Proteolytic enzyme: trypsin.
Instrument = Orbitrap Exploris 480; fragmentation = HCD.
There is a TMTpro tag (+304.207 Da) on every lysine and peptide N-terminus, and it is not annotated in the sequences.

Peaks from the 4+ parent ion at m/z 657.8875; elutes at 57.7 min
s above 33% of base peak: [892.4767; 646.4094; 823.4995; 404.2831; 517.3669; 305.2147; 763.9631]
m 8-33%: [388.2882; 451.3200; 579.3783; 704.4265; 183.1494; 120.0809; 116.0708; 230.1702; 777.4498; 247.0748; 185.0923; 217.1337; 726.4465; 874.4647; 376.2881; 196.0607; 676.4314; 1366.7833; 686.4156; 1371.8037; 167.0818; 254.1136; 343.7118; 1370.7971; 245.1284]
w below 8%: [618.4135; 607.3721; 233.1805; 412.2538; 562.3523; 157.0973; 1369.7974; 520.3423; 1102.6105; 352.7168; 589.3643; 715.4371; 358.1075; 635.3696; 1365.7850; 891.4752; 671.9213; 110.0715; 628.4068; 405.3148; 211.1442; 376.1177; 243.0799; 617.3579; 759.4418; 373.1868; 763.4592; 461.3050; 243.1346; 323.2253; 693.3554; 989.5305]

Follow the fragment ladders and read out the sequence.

Neutral precursor mass: 2627.521 Da, from m/z 657.8875 at charge 4+.

y-ion series, C-terminus onward, starting at 19.018 (water plus a proton):
y1 451.3200: +432.3022 = K(+304.21)
y2 579.3783: +128.0583 = Q
y3 726.4465: +147.0682 = F
y4 823.4995: +97.0530 = P
The whole peptide (MH+) lies 1805.03 above the last y ion, matching a stretch that the mass alone does not identify

b-ion series, N-terminus onward, starting at 1.007 (a proton):
b1 404.2831: +403.2758 = V with the terminal +304.21
b2 517.3669: +113.0838 = L/I
b3 646.4094: +129.0425 = E
b4 777.4498: +131.0404 = M
b5 892.4767: +115.0269 = D
b6 989.5305: +97.0538 = P
b7 1102.6105: +113.0800 = L/I

From b 1102.6105, y 823.4995 and the neutral mass: 703.43 = a stretch that the mass alone does not identify

Sequence with mass gaps: VLEMDPL[703.43 Da]PFQK. Read L as L or I.

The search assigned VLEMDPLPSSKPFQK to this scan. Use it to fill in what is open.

PSSK(+304.21) weighs 703.419, for the gap of 703.43.
Total: 2627.518 Da calculated, 2627.521 Da from the precursor.

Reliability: 0.99
Ion assignments: 451.3200 -> y1, 579.3783 -> y2, 726.4465 -> y3, 823.4995 -> y4, 412.2538 -> y4++, 628.4068 -> y5++, 671.9213 -> y6++, 715.4371 -> y7++, 763.9631 -> y8++, 404.2831 -> b1, 517.3669 -> b2, 646.4094 -> b3, 777.4498 -> b4, 892.4767 -> b5, 989.5305 -> b6, 1102.6105 -> b7, 562.3523 -> y2-NH3, 759.4418 -> b4-H2O, 874.4647 -> b5-H2O, 376.2881 -> a1, 618.4135 -> a3, 157.0973 -> int PS-CO, 167.0818 -> int PS-H2O, 183.1494 -> int PL-CO, 185.0923 -> int PS, 211.1442 -> int PL, 217.1337 -> int PF-CO, 243.1346 -> int LE, 245.1284 -> int PF, 247.0748 -> int MD, 358.1075 -> int EMD-H2O, 373.1868 -> int PFQ, 376.1177 -> int EMD, 520.3423 -> int SK, 589.3643 -> int SSK-H2O, 607.3721 -> int SSK, 704.4265 -> int PSSK, 120.0809 -> imm. F, 305.2147 -> intact tag